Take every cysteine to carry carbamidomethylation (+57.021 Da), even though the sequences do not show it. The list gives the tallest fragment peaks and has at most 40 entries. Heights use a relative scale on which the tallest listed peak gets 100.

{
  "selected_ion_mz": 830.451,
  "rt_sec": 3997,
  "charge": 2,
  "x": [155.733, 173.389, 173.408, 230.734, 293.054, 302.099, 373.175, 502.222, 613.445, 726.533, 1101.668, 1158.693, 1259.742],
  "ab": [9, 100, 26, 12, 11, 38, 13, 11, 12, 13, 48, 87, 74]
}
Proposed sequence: ADDVTGPYDIIVLLR, 0.90
Share of listed intensity explained: 65% | Bonds covered: 6 of 14 | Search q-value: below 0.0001 | Source protein: AsnC family protein (FEAC_15840, A0A0D8FTP6) | Protein's organism: Ferrimicrobium acidiphilum
Ion assignments: [(302.099, "b3"), (373.175, "int(DVTG)"), (502.222, "b5"), (613.445, "y5"), (726.533, "y6"), (1101.668, "y9"), (1158.693, "y10"), (1259.742, "y11")]

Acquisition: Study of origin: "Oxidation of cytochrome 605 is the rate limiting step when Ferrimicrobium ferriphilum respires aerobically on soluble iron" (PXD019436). The biological source of the sample is Ferrimicrobium acidiphilum DSM 19497. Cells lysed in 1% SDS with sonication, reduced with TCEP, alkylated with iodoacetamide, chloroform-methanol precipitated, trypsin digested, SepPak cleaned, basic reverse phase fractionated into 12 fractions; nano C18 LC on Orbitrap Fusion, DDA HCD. Sample conditions: run type: fraction series; strain: DSM 19497; material: cells; fraction: basic reverse phase fraction 01. Digestion was done with trypsin. Fragmentation: HCD; instrument: Orbitrap Fusion.